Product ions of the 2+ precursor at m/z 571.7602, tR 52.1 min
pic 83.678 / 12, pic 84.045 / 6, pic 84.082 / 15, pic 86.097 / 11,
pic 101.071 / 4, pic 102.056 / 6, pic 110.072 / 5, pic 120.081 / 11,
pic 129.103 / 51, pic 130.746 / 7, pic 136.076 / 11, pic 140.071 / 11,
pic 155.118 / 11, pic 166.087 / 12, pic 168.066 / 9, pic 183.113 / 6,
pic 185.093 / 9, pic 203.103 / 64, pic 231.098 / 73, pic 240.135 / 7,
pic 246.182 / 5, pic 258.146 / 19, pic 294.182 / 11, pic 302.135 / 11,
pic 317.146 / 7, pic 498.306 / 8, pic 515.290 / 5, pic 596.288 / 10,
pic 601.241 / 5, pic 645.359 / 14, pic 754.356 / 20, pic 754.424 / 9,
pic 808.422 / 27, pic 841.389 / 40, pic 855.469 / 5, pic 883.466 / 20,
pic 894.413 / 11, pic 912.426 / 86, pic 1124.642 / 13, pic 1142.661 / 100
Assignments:
Imm-E-H2O	84.045
Imm-K-NH3	84.082
Imm-E	102.056
Imm-F	120.081
y1	166.087
a2	203.103
b2	231.098
y2	294.182
b3	302.135
internal ASGT	317.146
y5	596.288
y7	754.356
y8	841.389
y9-H2O	894.413
y9	912.426
Ranked matches: {"TEASGTGNMKF": "99%"}
Mods: none
Theoretical neutral mass: 1141.5074 Da
Error: -1.3 ppm
Bonds covered: 6 of 10
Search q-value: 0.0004
Neutral mass: 1141.506 Da

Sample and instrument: Source species: Homo sapiens. The study sought tumor-specific antigens for an anti-leukemia vaccine by deep profiling of MHC class I-presented peptides from primary acute myeloid leukemia samples of 19 patients. Immunopeptidomes were searched against personalized canonical proteomes derived from each patient's RNA sequencing. One patient sample was expanded as a xenograft tumor in immunodeficient mice. Sample conditions: material: xenograft tumor from NSG mouse; clinical group: acute myeloid leukemia; extract: MHC class I peptides. No protease digestion was performed before the peptides were measured. Instrument | Q Exactive HF.